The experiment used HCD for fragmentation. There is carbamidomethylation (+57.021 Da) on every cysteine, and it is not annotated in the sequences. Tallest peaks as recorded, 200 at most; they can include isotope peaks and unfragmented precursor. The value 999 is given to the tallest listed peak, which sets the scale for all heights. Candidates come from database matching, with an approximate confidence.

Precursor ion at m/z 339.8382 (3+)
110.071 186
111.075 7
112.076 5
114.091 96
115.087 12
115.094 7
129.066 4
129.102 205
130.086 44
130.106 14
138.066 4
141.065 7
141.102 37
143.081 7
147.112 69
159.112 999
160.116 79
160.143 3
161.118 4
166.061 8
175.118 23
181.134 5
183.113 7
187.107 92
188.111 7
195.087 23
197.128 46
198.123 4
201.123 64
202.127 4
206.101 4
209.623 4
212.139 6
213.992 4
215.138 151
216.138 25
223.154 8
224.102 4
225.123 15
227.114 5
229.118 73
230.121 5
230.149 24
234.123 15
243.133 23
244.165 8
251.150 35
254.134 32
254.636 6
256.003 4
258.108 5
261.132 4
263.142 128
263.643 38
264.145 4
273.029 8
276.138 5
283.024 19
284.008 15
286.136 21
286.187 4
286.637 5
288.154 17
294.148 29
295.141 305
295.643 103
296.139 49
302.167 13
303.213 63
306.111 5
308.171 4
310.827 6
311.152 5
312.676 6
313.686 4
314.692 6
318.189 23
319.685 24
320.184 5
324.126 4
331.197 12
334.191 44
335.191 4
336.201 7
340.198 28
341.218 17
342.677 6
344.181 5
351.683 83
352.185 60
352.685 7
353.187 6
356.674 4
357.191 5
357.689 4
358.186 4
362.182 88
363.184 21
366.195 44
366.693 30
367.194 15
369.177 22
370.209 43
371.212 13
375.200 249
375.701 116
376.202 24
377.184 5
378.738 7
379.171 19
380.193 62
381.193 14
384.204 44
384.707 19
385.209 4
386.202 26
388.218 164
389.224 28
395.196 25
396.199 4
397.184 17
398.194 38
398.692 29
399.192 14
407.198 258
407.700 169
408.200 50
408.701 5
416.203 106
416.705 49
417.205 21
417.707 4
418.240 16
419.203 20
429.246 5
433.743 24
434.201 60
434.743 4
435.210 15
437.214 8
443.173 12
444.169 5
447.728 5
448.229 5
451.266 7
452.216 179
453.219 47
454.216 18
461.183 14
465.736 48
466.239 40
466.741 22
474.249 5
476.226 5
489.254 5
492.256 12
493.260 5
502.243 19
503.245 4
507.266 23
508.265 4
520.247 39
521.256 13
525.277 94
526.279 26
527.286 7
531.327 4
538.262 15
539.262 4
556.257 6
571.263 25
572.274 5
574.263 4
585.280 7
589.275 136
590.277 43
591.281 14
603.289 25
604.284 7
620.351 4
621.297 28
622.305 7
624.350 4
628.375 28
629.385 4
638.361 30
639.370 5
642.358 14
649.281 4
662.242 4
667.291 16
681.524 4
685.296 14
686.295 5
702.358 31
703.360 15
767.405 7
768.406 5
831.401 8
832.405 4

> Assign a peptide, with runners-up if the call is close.
SVELHGTM[Oxidation]K
ID confidence: 0.99
Next best: -

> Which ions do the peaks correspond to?
110.071 -> immonium H, 111.075 -> immonium H isotope, 129.102 -> y1-18, 130.086 -> y1-17, 130.106 -> y1-18 isotope, 147.112 -> y1, 159.112 -> a2, 160.116 -> a2 isotope, 161.118 -> a2 2nd isotope, 187.107 -> b2, 188.111 -> b2 isotope, 195.087 -> HG internal, 201.123 -> VE-28 internal, 202.127 -> VE-28 internal isotope, 215.138 -> EL-28 internal, 223.154 -> LH-28 internal, 225.123 -> EL-18 internal, 229.118 -> VE internal, 230.121 -> VE internal isotope, 230.149 -> y2-64, 243.133 -> EL internal, 251.150 -> LH internal, 263.142 -> y5-64^2+, 263.643 -> y5-64^2+ isotope, 264.145 -> y5-64^2+ 2nd isotope, 276.138 -> y2-18, 286.136 -> y5-18^2+, 286.637 -> y5-18^2+ isotope, 288.154 -> a3, 294.148 -> y2, 295.141 -> y5^2+, 295.643 -> y5^2+ isotope, 306.111 -> GTM[Oxidation] internal, 308.171 -> LHG internal, 310.827 -> y8^3+, 319.685 -> y6-64^2+, 320.184 -> y6-64^2+ isotope, 331.197 -> y3-64, 342.677 -> y6-18^2+, 351.683 -> y6^2+, 352.185 -> y6^2+ isotope, 352.685 -> y6^2+ 2nd isotope, 353.187 -> y6^2+ 3rd isotope, 362.182 -> ELH-18 internal, 363.184 -> ELH-18 internal isotope, 377.184 -> y3-18, 380.193 -> ELH internal, 381.193 -> ELH internal isotope, 384.204 -> y7-64^2+, 384.707 -> y7-64^2+ isotope, 385.209 -> y7-64^2+ 2nd isotope, 388.218 -> y4-64, 389.224 -> y4-64 isotope, 395.196 -> y3, 396.199 -> y3 isotope, 407.198 -> y7-18^2+, 407.700 -> y7-18^2+ isotope, 408.200 -> y7-18^2+ 2nd isotope, 408.701 -> y7-18^2+ 3rd isotope, 416.203 -> y7^2+, 416.705 -> y7^2+ isotope, 417.205 -> y7^2+ 2nd isotope, 417.707 -> y7^2+ 3rd isotope, 434.201 -> y4-18, 437.214 -> ELHG internal, 443.173 -> HGTM[Oxidation] internal, 452.216 -> y4, 453.219 -> y4 isotope, 465.736 -> y8^2+, 466.239 -> y8^2+ isotope, 466.741 -> y8^2+ 2nd isotope, 525.277 -> y5-64, 526.279 -> y5-64 isotope, 527.286 -> y5-64 2nd isotope, 571.263 -> y5-18, 589.275 -> y5, 590.277 -> y5 isotope, 591.281 -> y5 2nd isotope, 638.361 -> y6-64, 639.370 -> y6-64 isotope, 702.358 -> y6, 703.360 -> y6 isotope, 767.405 -> y7-64, 768.406 -> y7-64 isotope, 831.401 -> y7, 832.405 -> y7 isotope